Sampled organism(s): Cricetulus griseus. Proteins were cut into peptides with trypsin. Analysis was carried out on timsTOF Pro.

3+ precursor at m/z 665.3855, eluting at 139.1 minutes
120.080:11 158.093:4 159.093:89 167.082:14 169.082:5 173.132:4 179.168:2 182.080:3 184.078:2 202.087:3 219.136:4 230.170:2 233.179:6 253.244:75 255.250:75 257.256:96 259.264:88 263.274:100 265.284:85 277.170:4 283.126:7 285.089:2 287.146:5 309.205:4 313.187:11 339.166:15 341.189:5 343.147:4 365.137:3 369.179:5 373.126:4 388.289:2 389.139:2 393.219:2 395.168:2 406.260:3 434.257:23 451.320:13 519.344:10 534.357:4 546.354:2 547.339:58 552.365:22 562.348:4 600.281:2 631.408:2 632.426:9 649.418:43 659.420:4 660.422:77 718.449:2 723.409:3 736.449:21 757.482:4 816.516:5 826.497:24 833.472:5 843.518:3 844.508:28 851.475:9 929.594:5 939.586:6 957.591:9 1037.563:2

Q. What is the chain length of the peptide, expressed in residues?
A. 12 residues.

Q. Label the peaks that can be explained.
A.
mz,ion
451.32,y1 +K(tmtpro)
552.37,y2 +T
649.42,y3 +P
736.45,y4 +S
851.48,y5 +D
1037.56,y6 +W
434.26,b1 +(tmtpro)-E
547.34,b2 +I
660.42,b3 +L
757.48,b4 +P
844.51,b5 +S
957.59,b6 +I
534.36,y2-H2O
631.41,y3-H2O
833.47,y5-H2O
826.50,b5-H2O
939.59,b6-H2O
406.26,a1
519.34,a2
632.43,a3
816.52,a5
929.59,a6
159.09,Imm-W

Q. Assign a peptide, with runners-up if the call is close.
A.
1) (tmtpro)-EILPSIWDSPTK(tmtpro) (prob. 0.99)